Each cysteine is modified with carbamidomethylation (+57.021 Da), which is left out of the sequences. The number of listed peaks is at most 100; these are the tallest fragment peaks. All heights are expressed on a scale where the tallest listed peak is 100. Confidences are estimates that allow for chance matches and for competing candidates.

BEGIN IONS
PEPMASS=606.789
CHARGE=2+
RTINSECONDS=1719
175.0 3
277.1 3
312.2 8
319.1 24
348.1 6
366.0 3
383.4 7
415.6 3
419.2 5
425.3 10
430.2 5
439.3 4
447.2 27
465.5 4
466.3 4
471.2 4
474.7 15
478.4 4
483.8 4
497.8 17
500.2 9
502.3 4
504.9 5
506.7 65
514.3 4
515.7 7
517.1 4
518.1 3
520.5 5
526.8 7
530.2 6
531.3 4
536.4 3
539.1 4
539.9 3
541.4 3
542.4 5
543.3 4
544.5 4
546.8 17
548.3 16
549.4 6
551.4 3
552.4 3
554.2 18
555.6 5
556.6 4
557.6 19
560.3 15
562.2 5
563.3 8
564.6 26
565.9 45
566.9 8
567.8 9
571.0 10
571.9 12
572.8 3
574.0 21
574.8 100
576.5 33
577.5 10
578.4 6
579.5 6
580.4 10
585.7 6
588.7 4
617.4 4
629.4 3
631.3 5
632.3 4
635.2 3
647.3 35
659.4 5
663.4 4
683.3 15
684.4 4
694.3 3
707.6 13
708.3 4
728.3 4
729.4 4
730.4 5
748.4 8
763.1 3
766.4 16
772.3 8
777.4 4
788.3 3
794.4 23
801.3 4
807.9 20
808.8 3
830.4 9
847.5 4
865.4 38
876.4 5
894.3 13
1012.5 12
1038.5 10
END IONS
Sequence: SLM[Oxidation]AM[Oxidation]SLQGSR
Conf.: 99%
Alternative assignments: none
Calculated monoisotopic mass: 1211.5638 Da | Bond coverage: 9 of 10 | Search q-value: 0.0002 | Observed mass: 1211.563 Da | Order not shown by the fragments: G9-S10
Peaks accounted for: 175.0 [y1] | 319.1 [y3] | 348.1 [b3] | 419.2 [b4] | 430.2 [y4-NH3] | 447.2 [y4] | 506.7 [y9 2+] | 548.3 [b5-H2O] | 549.4 [b5-H2O isotope] | 560.3 [y5] | 563.3 [y10 2+] | 629.4 [y6-H2O] | 635.2 [b6-H2O] | 647.3 [y6] | 748.4 [b7-H2O] | 766.4 [b7] | 794.4 [y7] | 847.5 [y8-H2O] | 865.4 [y8] | 876.4 [b8-H2O] | 894.3 [b8] | 1012.5 [y9] | 1038.5 [b10]

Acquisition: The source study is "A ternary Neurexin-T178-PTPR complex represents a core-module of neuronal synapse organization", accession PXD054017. Species listed for the study: Mus musculus and Rattus norvegicus. Multi-epitope affinity purifications with many antibodies against synaptic proteins, using solubilized mouse brain membranes, were analysed by label-free MS to map trans-synaptic protein networks; IgG and target-knockout APs serve as negative controls. Knockdown of the tetraspanin T178B in cultured neurons tested its role in the Neurexin-T178-PTPR core module. Experimental condition: material: brain membrane fraction; treatment: affinity purification with anti-NRX1A; method: Orbitrap Elite, CID top10. enzyme=trypsin. Dissociation method: CID. Expect fragment mass errors of up to 0.5 m/z.